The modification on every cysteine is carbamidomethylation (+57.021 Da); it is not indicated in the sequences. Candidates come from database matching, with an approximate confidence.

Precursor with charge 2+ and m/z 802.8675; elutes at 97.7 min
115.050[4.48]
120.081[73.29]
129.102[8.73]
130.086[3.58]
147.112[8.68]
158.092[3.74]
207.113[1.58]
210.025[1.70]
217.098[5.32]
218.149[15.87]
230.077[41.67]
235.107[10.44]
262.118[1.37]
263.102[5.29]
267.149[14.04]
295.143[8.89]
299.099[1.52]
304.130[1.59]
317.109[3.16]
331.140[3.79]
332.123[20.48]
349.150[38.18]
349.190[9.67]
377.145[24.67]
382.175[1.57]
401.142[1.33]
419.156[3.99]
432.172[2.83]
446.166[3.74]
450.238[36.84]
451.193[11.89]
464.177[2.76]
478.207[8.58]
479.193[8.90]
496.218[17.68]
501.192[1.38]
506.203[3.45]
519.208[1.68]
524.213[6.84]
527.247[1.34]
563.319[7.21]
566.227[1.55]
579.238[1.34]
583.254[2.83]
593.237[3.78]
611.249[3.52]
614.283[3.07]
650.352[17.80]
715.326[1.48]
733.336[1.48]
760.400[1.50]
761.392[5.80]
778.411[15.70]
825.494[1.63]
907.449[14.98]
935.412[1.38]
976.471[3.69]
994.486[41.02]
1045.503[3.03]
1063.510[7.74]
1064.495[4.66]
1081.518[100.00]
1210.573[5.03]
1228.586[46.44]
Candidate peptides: {"GGDFFSSEQSITMAK": 0.99}
Modified residues: none; Molecular formula: C69H105N17O25S; Error: +1.0 ppm; Share of listed intensity explained: 86%; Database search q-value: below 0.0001; Protein: Isocitrate dehydrogenase [NADP] (idh, Q9I0L4); Species: Pseudomonas aeruginosa; Order not fixed by the main ion series: none
Peak annotations: 115.050 -> b2; 120.081 -> F immonium; 129.102 -> y1-H2O; 130.086 -> y1-NH3; 147.112 -> y1; 207.113 -> internal-FS-CO; 217.098 -> internal-FS-H2O; 218.149 -> y2; 230.077 -> b3; 235.107 -> internal-FS; 263.102 -> internal-DF; 267.149 -> internal-FF-CO; 295.143 -> internal-FF; 304.130 -> internal-TMA; 349.150 -> a4; 349.190 -> y3; 377.145 -> b4; 382.175 -> internal-FFS; 432.172 -> internal-SSEQ; 450.238 -> y4; 496.218 -> a5; 506.203 -> b5-H2O; 524.213 -> b5; 563.319 -> y5; 583.254 -> a6; 593.237 -> b6-H2O; 611.249 -> b6; 650.352 -> y6; 760.400 -> y7-H2O; 778.411 -> y7; 907.449 -> y8; 976.471 -> y9-H2O; 994.486 -> y9; 1063.510 -> y10-H2O; 1064.495 -> y10-NH3; 1081.518 -> y10; 1210.573 -> y11-H2O; 1228.586 -> y11

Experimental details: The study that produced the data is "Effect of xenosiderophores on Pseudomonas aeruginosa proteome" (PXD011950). Taxonomy: Pseudomonas aeruginosa PAO1. The sample: strain: PAO1; material: cell lysate; medium: iron-starvation medium. The digest was prepared with trypsin. Spectra were acquired on Q Exactive.